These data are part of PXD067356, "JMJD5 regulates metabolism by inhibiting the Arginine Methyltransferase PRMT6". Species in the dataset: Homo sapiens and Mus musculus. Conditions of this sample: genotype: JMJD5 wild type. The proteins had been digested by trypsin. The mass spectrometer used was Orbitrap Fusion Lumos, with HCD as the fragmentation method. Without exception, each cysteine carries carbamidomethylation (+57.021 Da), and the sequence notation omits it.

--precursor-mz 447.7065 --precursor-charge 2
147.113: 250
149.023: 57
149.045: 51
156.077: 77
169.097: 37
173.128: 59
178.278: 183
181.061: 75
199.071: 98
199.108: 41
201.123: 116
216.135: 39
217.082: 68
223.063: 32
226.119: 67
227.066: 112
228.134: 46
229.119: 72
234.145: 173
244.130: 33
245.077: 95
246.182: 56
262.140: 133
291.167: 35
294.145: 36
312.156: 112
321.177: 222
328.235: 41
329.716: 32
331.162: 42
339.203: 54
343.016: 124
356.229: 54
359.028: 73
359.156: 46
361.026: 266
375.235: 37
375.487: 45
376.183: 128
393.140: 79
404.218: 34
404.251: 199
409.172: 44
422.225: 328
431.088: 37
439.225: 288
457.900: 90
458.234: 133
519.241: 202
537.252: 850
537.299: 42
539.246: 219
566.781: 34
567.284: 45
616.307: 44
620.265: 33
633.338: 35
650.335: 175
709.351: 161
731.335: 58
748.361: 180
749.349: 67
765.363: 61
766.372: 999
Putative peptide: EDIDTSSK
How sure: 99%
Other contenders: none
Monoisotopic mass: 893.3978 Da | Precursor error: +0.7 ppm | Share of listed intensity explained: 34% | Backbone bonds with an ion: 7 of 7 | Protein: RNA-binding protein 6 (RBM6, P78332) | Species: Homo sapiens | Precursor neutral mass: 893.398 Da
Labelled peaks: 147.11 [y1]; 234.15 [y2]; 321.18 [y3]; 422.23 [y4]; 537.25 [y5]; 650.34 [y6]; 765.36 [y7]; 245.08 [b2]; 216.14 [y2-H2O]; 404.22 [y4-H2O]; 519.24 [y5-H2O]; 227.07 [b2-H2O]; 217.08 [a2]